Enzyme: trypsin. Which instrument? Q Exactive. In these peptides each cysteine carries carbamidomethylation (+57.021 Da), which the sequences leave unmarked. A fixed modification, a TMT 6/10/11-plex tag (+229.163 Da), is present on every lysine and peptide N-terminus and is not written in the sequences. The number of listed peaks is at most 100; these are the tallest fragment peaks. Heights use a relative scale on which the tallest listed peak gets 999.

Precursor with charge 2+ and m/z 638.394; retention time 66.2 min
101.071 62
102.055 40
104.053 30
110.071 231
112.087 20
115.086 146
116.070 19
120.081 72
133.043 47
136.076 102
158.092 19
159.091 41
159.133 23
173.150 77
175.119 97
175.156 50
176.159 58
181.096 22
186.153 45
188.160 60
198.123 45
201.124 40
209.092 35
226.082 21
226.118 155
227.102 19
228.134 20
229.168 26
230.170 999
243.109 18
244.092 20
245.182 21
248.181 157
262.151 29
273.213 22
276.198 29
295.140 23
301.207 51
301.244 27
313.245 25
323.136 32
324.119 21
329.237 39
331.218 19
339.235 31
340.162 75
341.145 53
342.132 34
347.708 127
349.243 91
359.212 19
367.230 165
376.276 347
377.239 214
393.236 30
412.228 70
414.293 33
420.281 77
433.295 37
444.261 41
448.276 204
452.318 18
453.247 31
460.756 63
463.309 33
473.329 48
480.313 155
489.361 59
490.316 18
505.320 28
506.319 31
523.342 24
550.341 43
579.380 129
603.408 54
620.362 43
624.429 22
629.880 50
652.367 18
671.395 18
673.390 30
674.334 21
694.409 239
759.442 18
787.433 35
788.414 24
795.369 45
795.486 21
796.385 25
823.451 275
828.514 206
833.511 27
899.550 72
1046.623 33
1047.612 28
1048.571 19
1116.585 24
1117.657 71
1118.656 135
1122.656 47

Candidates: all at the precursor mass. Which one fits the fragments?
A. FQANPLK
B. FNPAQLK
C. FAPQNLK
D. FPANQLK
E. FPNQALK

C fits best.

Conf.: 90%
Peaks accounted for: {"Q immonium": 101.071, "F immonium": 120.081, "whole tag": 230.170, "int PQN": 340.162, "a1": 349.243, "y1": 376.276, "b1": 377.239, "a2": 420.281, "b2": 448.276, "int PQNL": 453.247, "y2": 489.361, "y3": 603.408, "p-NH3++": 629.880, "b4": 673.390, "a5": 759.442, "b5": 787.433, "y5": 828.514, "y6": 899.550}